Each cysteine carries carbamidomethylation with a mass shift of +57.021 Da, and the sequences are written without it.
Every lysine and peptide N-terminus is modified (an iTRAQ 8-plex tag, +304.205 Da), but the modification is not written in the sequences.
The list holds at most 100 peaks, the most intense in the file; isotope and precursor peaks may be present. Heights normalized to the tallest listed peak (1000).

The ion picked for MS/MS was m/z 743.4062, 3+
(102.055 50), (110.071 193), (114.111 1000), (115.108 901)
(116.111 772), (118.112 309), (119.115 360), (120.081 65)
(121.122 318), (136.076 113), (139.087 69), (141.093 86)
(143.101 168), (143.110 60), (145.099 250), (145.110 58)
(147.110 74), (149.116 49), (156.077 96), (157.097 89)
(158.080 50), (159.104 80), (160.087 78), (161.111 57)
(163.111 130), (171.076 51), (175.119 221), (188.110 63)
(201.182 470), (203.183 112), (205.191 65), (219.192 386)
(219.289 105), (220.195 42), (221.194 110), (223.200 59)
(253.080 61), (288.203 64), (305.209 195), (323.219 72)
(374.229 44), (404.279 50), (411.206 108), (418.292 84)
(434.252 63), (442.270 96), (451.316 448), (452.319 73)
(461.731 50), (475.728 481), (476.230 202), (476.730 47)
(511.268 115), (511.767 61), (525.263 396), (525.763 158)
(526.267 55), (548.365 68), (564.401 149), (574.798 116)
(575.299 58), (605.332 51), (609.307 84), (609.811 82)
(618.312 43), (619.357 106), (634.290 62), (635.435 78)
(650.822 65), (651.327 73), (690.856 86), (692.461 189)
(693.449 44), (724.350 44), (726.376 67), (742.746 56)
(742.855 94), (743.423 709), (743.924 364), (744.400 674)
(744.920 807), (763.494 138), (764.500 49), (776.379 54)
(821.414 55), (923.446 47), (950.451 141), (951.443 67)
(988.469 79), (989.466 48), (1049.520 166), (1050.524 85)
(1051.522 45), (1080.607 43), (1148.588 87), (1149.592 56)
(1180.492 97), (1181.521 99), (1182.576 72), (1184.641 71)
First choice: HYTDEVVSTEAGAIK - almost certain, 99%
Calculated mass: 2227.1946 Da
Precursor error: +1.0 ppm
Share of listed intensity explained: 50%
Bond coverage: 12 of 14
Order not shown by the fragments: T3-D4, T9-E10
Peak annotations:
mz,ion
451.32,y1+
564.40,y2+
635.44,y3+
692.46,y4+
763.49,y5+
1080.61,y8+
442.27,b1+
605.33,b2+
821.41,b4+
411.21,b4++
950.45,b5+
475.73,b5++
1049.52,b6+
525.26,b6++
1148.59,b7+
574.80,b7++
618.31,b8++
609.31,b8-H2O++
724.35,b10-H2O++
102.06,immonium E
110.07,immonium H
136.08,immonium Y
114.11,tag reporter
115.11,tag reporter
116.11,tag reporter
118.11,tag reporter
119.12,tag reporter
121.12,tag reporter
452.32,y1+ isotope
476.23,b5++ isotope
476.73,b5++ 2nd isotope
525.76,b6++ isotope
526.27,b6++ 2nd isotope
575.30,b7++ isotope
609.81,b8-H2O++ isotope
764.50,y5+ isotope
1050.52,b6+ isotope
1051.52,b6+ 2nd isotope
1149.59,b7+ isotope

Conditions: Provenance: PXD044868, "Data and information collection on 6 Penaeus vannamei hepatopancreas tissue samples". Taxonomy: Penaeus vannamei. Recorded for this sample: material: hepatopancreas; treatment: white spot syndrome virus infection; time: 12 h post infection. Cleavage enzyme: trypsin. Acquired on Q Exactive HF.